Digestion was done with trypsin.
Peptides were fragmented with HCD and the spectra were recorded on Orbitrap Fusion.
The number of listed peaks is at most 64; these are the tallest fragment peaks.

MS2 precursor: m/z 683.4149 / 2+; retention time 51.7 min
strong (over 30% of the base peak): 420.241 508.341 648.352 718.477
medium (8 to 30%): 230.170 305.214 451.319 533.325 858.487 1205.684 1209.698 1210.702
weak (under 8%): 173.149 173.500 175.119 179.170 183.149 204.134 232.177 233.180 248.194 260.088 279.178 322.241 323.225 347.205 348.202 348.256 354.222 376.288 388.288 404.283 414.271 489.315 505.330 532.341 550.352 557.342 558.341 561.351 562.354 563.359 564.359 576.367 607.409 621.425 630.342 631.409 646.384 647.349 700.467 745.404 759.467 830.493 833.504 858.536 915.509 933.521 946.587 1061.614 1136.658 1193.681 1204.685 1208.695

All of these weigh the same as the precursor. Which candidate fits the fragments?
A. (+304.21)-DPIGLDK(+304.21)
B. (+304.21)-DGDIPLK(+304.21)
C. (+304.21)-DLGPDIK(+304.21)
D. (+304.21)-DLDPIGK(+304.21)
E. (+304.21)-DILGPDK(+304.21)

D ((+304.21)-DLDPIGK(+304.21)). In terms of matched b and y ions, the counts are 4 for A, 4 for B, 6 for C, 12 for D and 6 for E.

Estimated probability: 0.99
Fragment ions: cleaved tag 305.214 | b1 420.241 | y1 451.319 | a2 505.330 | y2 508.341 | b2 533.325 | y3 621.425 | b3-H2O 630.342 | b3 648.352 | y4-H2O 700.467 | y4 718.477 | b4 745.404 | a5 830.493 | y5 833.504 | b5 858.487 | b6 915.509 | y6 946.587